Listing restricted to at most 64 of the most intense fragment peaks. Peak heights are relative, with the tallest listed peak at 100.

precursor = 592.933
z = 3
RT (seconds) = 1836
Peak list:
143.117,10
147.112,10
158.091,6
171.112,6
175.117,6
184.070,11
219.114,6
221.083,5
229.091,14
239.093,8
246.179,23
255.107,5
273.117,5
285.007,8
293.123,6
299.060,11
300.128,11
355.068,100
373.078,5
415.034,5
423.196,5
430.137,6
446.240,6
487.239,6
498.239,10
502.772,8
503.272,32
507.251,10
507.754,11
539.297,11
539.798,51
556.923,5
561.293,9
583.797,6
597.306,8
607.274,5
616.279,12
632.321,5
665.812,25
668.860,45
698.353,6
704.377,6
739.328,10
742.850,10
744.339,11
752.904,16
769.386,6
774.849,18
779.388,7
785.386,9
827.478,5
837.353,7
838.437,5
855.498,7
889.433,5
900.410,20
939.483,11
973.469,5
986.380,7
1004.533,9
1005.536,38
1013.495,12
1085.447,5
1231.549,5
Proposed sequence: [+57.0215]-GNAM[+15.9949]VEEGHFAAEDVK
Assignment confidence: about even, 55%
Precursor neutral mass: 1775.777 Da
Peak identities: y1 (147.112), b2 (229.091), y2 (246.179), b3 (300.128), b4-NH3 (430.137), y9++ (487.239), y11-H2O++ (607.274), y11++ (616.279), y6 (632.321), y12++ (665.812), y13++ (739.328), y14-CH4SO++ (742.850), y14++ (774.849), y7 (779.388), y9 (973.469), y11 (1231.549)

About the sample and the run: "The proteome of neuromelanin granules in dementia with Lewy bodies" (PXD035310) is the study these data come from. This one is from Homo sapiens. Proteins were subjected to digestion with trypsin. Instrument: Orbitrap Fusion Lumos; fragmentation: HCD.